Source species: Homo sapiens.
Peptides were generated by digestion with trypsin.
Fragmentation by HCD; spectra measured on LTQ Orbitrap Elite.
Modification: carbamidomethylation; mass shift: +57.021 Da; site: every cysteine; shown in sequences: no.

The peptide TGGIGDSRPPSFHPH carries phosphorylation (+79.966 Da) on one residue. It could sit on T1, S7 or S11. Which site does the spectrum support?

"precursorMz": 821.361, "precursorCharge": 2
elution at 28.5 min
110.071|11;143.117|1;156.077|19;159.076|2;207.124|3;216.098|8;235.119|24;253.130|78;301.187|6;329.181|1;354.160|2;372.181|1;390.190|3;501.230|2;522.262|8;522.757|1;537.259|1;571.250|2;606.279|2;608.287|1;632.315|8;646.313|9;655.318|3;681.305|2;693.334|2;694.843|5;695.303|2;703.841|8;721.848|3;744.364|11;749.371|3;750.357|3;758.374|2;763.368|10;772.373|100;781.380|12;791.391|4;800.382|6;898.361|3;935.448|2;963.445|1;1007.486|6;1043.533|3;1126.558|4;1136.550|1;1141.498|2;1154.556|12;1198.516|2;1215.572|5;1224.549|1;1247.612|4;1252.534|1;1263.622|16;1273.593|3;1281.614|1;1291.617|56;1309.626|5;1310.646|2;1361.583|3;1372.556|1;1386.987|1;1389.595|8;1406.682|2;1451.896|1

Checked against b8 at 744.364 and y7 at 898.361: S11 fits, no fit for S7. With the modification on S11 there is a fit to b3 at 216.098, b8 at 744.364 and y7 at 898.361; with it on T1 there is not. The site is S11, and the peptide is written TGGIGDSRPPS[Phospho]FHPH.

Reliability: very strong
Marked peaks: 110.071 imm H | 156.077 y1 | 159.076 b2 | 216.098 b3 | 235.119 y2-18 | 253.130 y2 | 301.187 a4 | 329.181 b4 | 372.181 y3-18 | 390.190 y3 | 501.230 b6 | 522.262 y9-98^2 | 537.259 y4 | 571.250 y9^2 | 606.279 y5-98 | 608.287 y11-98^2 | 646.313 b13-98^2 | 693.334 y13-98^2 | 694.843 b14-98^2 | 695.303 b13^2 | 721.848 y14-98^2 | 744.364 b8 | 772.373 precursor-98^2 | 800.382 y7-98 | 898.361 y7 | 1007.486 b11-98 | 1141.498 y9 | 1154.556 b12-98 | 1215.572 y11-98 | 1224.549 a12 | 1252.534 b12 | 1291.617 b13-98 | 1389.595 b13